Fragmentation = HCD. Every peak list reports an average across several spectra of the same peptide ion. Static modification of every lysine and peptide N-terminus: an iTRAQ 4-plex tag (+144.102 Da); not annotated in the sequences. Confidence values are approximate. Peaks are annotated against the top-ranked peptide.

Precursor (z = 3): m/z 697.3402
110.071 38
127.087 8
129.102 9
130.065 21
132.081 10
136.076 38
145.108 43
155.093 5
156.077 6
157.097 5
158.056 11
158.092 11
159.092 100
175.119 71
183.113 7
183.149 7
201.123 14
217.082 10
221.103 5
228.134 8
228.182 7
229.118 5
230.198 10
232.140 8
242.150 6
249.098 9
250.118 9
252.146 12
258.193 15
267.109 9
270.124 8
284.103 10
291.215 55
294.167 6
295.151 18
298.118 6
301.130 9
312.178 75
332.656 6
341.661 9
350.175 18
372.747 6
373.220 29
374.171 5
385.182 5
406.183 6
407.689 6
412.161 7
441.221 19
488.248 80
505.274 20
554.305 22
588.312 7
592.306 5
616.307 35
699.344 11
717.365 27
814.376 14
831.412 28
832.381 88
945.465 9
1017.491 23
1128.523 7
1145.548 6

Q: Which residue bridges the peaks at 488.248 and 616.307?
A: The difference is 128.059, which corresponds to glutamine (Q), residue mass 128.059.

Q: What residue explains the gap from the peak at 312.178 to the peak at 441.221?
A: Here the gap is 129.043, a match for glutamate (E) with its residue mass of 129.043.

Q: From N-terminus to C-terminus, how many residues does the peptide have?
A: Length: 15 residues.

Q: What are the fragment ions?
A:
175.119: y1+
312.178: y2+
441.221: y3+
554.305: y4+
831.412: y6+
1017.491: y7+
1145.548: y8+
258.193: b1+
373.220: b2+
488.248: b3+
616.307: b4+
832.381: b6+
945.465: b7+
158.092: y1-NH3+
294.167: y2-H2O+
295.151: y2-NH3+
1128.523: y8-NH3+
699.344: b5-H2O+
814.376: b6-H2O+
230.198: a1+
588.312: a4+
201.123: int(DI-CO)
217.082: int(TD)
229.118: int(DI)
242.150: int(IQ)
249.098: int(EH-H2O)
267.109: int(EH)
301.130: int(WN)
110.071: imm H
136.076: imm Y
159.092: imm W
145.108: whole tag

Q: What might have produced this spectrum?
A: IDDQTDIQWNYLEHR (firm, 99%)

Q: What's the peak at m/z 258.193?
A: What appears at m/z 258.193 is b1+, namely the first residue (I), charge 1+.

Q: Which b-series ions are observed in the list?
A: b1, b2, b3, b4, b6 and b7.

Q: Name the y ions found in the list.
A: y1, y2, y3, y4, y6, y7 and y8.